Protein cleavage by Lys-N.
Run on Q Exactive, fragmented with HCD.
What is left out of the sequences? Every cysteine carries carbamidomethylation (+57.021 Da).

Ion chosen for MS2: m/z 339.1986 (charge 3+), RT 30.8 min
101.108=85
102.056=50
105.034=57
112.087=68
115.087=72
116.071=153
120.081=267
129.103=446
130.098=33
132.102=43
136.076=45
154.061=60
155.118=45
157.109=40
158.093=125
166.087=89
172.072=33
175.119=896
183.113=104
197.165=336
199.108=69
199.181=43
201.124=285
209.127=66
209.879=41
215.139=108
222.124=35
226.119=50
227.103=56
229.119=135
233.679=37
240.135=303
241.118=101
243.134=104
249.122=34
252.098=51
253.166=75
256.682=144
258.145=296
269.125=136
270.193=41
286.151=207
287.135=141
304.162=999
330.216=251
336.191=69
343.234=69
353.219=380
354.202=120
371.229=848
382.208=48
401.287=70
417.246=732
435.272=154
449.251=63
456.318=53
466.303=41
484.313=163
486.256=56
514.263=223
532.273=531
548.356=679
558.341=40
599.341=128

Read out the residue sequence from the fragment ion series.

Precursor m/z = 339.1986, charge = 3+, neutral mass = 1014.574 Da.

Beginning at water plus a proton (19.018), read the y ions from the C-terminus:
y1 175.119: +156.101 = R
y2 304.162: +129.043 = E
y3 417.246: +113.084 = L/I
y4 532.273: +115.027 = D
From the final y ion to the full peptide (MH+): 483.31 = unidentified residues

b series | from N-terminus | start H+ (1.007):
b2 258.145: +257.138 = a gap that fits E + K, or R + T (order open)
b3 371.229: +113.084 = L/I
b4 484.313: +113.084 = L/I
b5 599.341: +115.028 = D
Last b -> MH+ - H2O (whole peptide): 398.23 = unidentified residues

So far the sequence reads [gap 257.138]LLDLER, with masses in place of the unread parts. L stands for leucine or isoleucine, which have the same mass.

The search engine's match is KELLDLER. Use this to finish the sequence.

KE weighs 257.138, for the gap of 257.138.
Peptide mass: 1014.571 Da (calculated).

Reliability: 0.99
Peak annotations:
175.119 → y1
304.162 → y2
417.246 → y3
209.127 → y3^2
532.273 → y4
258.145 → b2
371.229 → b3
484.313 → b4
599.341 → b5
157.109 → y1-H2O
158.093 → y1-NH3
286.151 → y2-H2O
287.135 → y2-NH3
514.263 → y4-H2O
240.135 → b2-H2O
241.118 → b2-NH3
353.219 → b3-H2O
354.202 → b3-NH3
466.303 → b4-H2O
101.108 → a1
343.234 → a3
456.318 → a4
201.124 → internal-LD-CO
215.139 → internal-EL-CO
229.119 → internal-LD
243.134 → internal-EL
102.056 → imm E
112.087 → imm R-NH3